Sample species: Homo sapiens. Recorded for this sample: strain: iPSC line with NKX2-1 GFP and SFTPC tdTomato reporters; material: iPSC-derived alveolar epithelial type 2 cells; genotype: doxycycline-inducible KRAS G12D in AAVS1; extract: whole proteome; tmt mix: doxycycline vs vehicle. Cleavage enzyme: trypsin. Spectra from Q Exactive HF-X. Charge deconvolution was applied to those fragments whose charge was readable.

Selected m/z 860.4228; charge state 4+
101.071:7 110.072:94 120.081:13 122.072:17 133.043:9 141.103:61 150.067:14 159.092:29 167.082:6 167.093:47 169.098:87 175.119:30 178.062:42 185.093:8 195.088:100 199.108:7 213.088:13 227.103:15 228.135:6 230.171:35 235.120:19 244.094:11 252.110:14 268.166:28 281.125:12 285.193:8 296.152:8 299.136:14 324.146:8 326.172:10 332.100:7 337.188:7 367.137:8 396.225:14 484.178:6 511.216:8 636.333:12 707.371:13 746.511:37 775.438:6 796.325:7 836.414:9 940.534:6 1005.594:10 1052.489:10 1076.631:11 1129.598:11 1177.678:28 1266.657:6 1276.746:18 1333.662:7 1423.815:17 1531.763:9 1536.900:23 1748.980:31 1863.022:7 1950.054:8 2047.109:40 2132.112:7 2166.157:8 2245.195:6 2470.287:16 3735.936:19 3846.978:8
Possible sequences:
  GHGDSVDQLC[Carbamidomethyl]WHPSNPDLFVTASGDK[TMT6plex]TIR (99%)
Error: -0.1 ppm
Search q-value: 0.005
Order not shown by the fragments: G1-H2, S5-Q8, L9-H12, P16-D17, S23-D25, K26-I28
Peak labels: 195.088 b2, 110.072 H immonium, 167.093 a2, 2047.109 y17, 746.511 y4, 230.171 intact tag, 1748.980 y14, 175.119 y1, 159.092 W immonium, 1177.678 y9, 1536.900 y12, 235.120 int. HP, 1276.746 y10, 1423.815 y11, 299.136 int. PSN, 252.110 b3, 213.088 int. PD, 120.081 F immonium, 281.125 int. PSN-H2O, 1076.631 y8, 244.094 int. DQ, 1005.594 y7, 326.172 int. PDL, 133.043 C(cam) immonium, 324.146 int. WH, 2166.157 y18-H2O, 1950.054 y16, 367.137 b4, 511.216 int. PSNPD, 185.093 int. PS, 296.152 int. WH-CO, 1863.022 y15, 101.071 Q immonium, 796.325 b8, 167.082 int. PS-H2O, 484.178 int. C[Carbamidomethyl]WH